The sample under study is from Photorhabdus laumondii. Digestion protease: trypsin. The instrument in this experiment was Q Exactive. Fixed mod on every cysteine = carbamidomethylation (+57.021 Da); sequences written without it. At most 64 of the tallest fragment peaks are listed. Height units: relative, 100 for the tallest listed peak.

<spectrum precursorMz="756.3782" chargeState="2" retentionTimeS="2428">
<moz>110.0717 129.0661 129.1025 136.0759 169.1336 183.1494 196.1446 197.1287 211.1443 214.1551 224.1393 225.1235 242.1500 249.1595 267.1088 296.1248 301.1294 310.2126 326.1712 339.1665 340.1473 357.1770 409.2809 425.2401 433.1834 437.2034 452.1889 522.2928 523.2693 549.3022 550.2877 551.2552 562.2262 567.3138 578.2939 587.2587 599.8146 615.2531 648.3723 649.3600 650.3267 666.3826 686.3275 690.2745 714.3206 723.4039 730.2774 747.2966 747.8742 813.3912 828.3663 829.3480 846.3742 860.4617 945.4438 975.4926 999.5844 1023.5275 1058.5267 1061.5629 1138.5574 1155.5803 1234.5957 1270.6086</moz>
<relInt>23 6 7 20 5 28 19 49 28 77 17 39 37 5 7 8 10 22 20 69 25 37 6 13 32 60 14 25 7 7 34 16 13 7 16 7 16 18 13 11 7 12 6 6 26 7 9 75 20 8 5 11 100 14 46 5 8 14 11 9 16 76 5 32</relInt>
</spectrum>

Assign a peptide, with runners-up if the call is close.
QLDPLVVGQEHYN
Match confidence: 0.99

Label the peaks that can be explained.
296.1248 = y(2); 433.1834 = y(3); 562.2262 = y(4); 846.3742 = y(7); 945.4438 = y(8); 1058.5267 = y(9); 1155.5803 = y(10); 578.2939 = y(10)²⁺; 1270.6086 = y(11); 242.1500 = b(2); 357.1770 = b(3); 567.3138 = b(5); 666.3826 = b(6); 730.2774 = y(6)-NH3; 828.3663 = y(7)-H2O; 829.3480 = y(7)-NH3; 1138.5574 = y(10)-NH3; 224.1393 = b(2)-H2O; 225.1235 = b(2)-NH3; 339.1665 = b(3)-H2O; 340.1473 = b(3)-NH3; 437.2034 = b(4)-NH3; 549.3022 = b(5)-H2O; 550.2877 = b(5)-NH3; 648.3723 = b(6)-H2O; 649.3600 = b(6)-NH3; 1061.5629 = b(10)-H2O; 599.8146 = b(11)-H2O²⁺; 214.1551 = a(2); 183.1494 = int PL-CO; 211.1443 = int PL; 267.1088 = int EH; 301.1294 = int HY; 310.2126 = int PLV; 326.1712 = int LDP; 409.2809 = int PLVV; 425.2401 = int DPLV; 452.1889 = int GQEH; 110.0717 = imm H; 136.0759 = imm Y